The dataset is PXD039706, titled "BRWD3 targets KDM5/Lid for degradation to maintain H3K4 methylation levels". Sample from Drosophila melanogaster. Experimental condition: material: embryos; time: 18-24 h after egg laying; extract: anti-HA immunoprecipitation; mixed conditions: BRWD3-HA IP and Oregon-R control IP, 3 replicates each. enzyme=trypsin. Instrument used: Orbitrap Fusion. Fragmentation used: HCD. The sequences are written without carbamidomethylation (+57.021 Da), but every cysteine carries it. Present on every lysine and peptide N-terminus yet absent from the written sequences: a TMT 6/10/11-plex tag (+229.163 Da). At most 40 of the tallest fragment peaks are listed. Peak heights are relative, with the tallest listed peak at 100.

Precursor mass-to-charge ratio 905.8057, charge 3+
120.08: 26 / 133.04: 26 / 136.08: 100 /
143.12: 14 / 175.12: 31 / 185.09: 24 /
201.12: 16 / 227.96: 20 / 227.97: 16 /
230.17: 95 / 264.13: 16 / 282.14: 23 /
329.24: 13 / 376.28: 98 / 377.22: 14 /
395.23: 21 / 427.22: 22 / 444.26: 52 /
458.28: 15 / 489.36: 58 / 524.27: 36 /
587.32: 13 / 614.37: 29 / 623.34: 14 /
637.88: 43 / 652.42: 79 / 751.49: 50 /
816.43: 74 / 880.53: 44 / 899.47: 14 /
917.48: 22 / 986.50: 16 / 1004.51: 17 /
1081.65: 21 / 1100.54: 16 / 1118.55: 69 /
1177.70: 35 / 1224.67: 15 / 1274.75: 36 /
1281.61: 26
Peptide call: VDLGSDTSNYCPPSIEVYLK (confidence 99%)
Mods: only the fixed ones; Formula: C115[13C]8H193N25[15N]2O39S; Precursor error: +2.7 ppm; Matched intensity: 87%; Backbone bonds with an ion: 15 of 19; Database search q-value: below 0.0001; Neutral mass: 2714.395 Da; Order taken from the database: L3-G4, S5-D6, P13-I15
Peak assignments:
- 133.04: C(cam) immonium
- 136.08: Y immonium
- 185.09: internal PS
- 201.12: internal SI
- 230.17: intact tag
- 264.13: internal PPS-H2O
- 282.14: internal PPS
- 329.24: b1
- 376.28: y1
- 395.23: internal PPSI
- 427.22: internal PSIE
- 444.26: b2
- 489.36: y2
- 524.27: internal PPSIE
- 614.37: b4
- 623.34: internal PPSIEV
- 637.88: y9++
- 652.42: y3
- 751.49: y4
- 816.43: b6
- 880.53: y5
- 899.47: b7-H2O
- 917.48: b7
- 986.50: b8-H2O
- 1004.51: b8
- 1100.54: b9-H2O
- 1118.55: b9
- 1177.70: y8
- 1274.75: y9
- 1281.61: b10